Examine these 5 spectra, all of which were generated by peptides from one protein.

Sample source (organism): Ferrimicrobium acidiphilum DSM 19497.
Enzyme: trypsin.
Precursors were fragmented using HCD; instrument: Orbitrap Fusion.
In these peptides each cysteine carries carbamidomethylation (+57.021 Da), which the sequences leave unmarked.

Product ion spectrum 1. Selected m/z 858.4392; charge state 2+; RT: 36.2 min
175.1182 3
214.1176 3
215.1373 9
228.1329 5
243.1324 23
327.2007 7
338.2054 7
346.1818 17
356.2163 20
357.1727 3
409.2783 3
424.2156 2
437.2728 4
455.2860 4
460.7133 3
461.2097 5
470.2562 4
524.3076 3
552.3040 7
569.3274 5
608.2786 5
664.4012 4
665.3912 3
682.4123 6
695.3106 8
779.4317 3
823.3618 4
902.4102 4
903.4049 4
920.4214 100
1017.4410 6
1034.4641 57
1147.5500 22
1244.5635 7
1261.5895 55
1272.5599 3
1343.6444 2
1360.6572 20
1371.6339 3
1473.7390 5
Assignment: ELLVNLNPQSFDGNR
Certainty: firm, 99%
Peak annotations:
175.1182  y1
346.1818  y3
461.2097  y4
608.2786  y5
695.3106  y6
823.3618  y7
920.4214  y8
460.7133  y8^2
1034.4641  y9
1147.5500  y10
1261.5895  y11
1360.6572  y12
1473.7390  y13
243.1324  b2
356.2163  b3
455.2860  b4
569.3274  b5
682.4123  b6
902.4102  y8-18
1017.4410  y9-17
1244.5635  y11-17
338.2054  b3-18
437.2728  b4-18
552.3040  b5-17
664.4012  b6-18
665.3912  b6-17
779.4317  b7-17
215.1373  a2
214.1176  internal VN
228.1329  internal NL
327.2007  internal LVN

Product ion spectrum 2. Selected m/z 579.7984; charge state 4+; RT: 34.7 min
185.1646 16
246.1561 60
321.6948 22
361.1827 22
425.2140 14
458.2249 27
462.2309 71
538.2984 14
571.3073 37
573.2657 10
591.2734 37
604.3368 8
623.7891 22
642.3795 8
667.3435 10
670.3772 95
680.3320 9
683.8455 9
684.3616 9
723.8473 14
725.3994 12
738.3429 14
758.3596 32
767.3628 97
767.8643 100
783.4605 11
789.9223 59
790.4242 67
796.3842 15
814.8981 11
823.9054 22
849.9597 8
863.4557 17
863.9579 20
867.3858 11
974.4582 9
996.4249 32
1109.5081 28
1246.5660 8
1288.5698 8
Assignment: LVKDDVLSSIHIEEFETDAR
Certainty: firm, 99%
Peak annotations:
246.1561  y2
361.1827  y3
462.2309  y4
591.2734  y5
738.3429  y6
867.3858  y7
996.4249  y8
1109.5081  y9
1246.5660  y10
623.7891  y10^2
680.3320  y11^2
723.8473  y12^2
767.3628  y13^2
823.9054  y14^2
571.3073  b5
670.3772  b6
783.4605  b7
604.3368  b11^2
725.3994  b13^2
789.9223  b14^2
863.4557  b15^2
573.2657  y5-18
758.3596  y13-18^2
814.8981  y14-18^2
185.1646  a2
642.3795  a6
425.2140  internal SSIH
458.2249  internal VKDD
767.8643  y13^2+i
790.4242  b14^2+i
863.9579  b15^2+i

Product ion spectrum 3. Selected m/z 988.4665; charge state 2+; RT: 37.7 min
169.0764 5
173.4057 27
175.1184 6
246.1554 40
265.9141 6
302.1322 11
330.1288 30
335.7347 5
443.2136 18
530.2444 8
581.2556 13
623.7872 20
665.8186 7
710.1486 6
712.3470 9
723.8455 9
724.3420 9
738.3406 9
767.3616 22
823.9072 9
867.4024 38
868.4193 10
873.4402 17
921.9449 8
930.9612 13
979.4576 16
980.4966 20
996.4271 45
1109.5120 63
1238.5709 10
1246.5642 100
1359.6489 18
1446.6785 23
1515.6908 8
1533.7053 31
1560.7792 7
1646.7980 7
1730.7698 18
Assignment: DDVLSSIHIEEFETDAR
Certainty: firm, 99%
Peak annotations:
175.1184  y1
246.1554  y2
738.3406  y6
996.4271  y8
1109.5120  y9
1246.5642  y10
623.7872  y10^2
1359.6489  y11
1446.6785  y12
723.8455  y12^2
1533.7053  y13
767.3616  y13^2
1646.7980  y14
823.9072  y14^2
873.4402  y15^2
930.9612  y16^2
330.1288  b3
443.2136  b4
530.2444  b5
980.4966  b9
1730.7698  b15
1515.6908  y13-18
921.9449  y16-18^2
712.3470  b7-18
302.1322  a3
979.4576  precursor-18^2
724.3420  y12^2+i

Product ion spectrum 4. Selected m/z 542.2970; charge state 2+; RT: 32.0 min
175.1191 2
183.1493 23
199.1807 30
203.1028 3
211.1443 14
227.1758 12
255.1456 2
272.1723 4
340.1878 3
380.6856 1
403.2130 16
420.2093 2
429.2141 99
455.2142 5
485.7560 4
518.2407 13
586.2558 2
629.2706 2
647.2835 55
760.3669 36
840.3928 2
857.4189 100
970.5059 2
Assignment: ILPLEDMPR
Certainty: firm, 99%
Peak annotations:
175.1191  y1
272.1723  y2
403.2130  y3
518.2407  y4
647.2835  y5
760.3669  y6
380.6856  y6^2
857.4189  y7
429.2141  y7^2
970.5059  y8
485.7560  y8^2
227.1758  b2
255.1456  y2-17
629.2706  y5-18
840.3928  y7-17
420.2093  y7-18^2
199.1807  a2
183.1493  internal LP-28
211.1443  internal LP
340.1878  internal PLE
455.2142  internal PLED
586.2558  internal PLEDM

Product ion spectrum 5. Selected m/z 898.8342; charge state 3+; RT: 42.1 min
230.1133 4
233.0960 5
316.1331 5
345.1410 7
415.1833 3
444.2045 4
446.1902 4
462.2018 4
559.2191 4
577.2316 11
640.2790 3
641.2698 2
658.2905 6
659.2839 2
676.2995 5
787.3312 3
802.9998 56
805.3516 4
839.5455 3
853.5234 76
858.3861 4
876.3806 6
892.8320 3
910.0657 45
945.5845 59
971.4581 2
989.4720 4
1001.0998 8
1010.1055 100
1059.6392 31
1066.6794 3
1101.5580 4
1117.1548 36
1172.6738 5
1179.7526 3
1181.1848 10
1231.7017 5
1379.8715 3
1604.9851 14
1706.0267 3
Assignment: MTTQDVEAITPQSLINIRPVVAAVK
Certainty: firm, 99%
Peak annotations:
839.5455  y8
1066.6794  y10
1179.7526  y11
1379.8715  y13
1604.9851  y15
802.9998  y15^2
1706.0267  y16
853.5234  y16^2
910.0657  y17^2
945.5845  y18^2
1010.1055  y19^2
1059.6392  y20^2
1117.1548  y21^2
1181.1848  y22^2
1231.7017  y23^2
233.0960  b2
462.2018  b4
577.2316  b5
676.2995  b6
876.3806  b8
989.4720  b9
1001.0998  y19-18^2
1172.6738  y22-17^2
316.1331  b3-18
559.2191  b5-18
658.2905  b6-18
787.3312  b7-18
971.4581  b9-18
892.8320  precursor-18^3
230.1133  internal TQ
345.1410  internal TQD
415.1833  internal DVEA
446.1902  internal TTQD

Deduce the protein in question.
DNA-directed RNA polymerase subunit beta (rpoB, A0A0D8FWV3).

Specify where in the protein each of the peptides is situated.
MTTQDVEAITPQSLINIRPVVAAVK (369-393), LVKDDVLSSIHIEEFETDAR (732-751), DDVLSSIHIEEFETDAR (735-751), ILPLEDMPR (889-897), ELLVNLNPQSFDGNR (985-999).

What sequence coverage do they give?
In residues: 69 of 1183, or 6%.